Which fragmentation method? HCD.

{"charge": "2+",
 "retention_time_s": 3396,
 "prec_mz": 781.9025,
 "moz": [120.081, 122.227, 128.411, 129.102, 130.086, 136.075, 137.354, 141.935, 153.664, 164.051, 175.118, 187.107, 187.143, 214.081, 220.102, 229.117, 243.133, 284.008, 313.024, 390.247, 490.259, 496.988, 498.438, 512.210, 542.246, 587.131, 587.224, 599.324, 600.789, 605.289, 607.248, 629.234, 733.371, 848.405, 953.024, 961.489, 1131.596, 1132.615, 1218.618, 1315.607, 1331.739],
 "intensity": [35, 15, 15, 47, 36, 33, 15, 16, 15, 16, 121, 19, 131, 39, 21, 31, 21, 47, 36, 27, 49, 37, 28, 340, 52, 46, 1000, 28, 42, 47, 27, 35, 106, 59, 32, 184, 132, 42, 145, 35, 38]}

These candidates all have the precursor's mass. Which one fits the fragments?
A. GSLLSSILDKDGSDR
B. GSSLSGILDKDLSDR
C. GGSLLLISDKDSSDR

Choose B, GSSLSGILDKDLSDR. Compare the matched b and y ions: 1 for A, 8 for B and 1 for C.

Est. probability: 99%
Ion assignments:
mz,ion
175.12,y1
214.08,b3-H2O
490.26,y4
605.29,y5
733.37,y6
848.41,y7
961.49,y8
1131.60,y10
1218.62,y11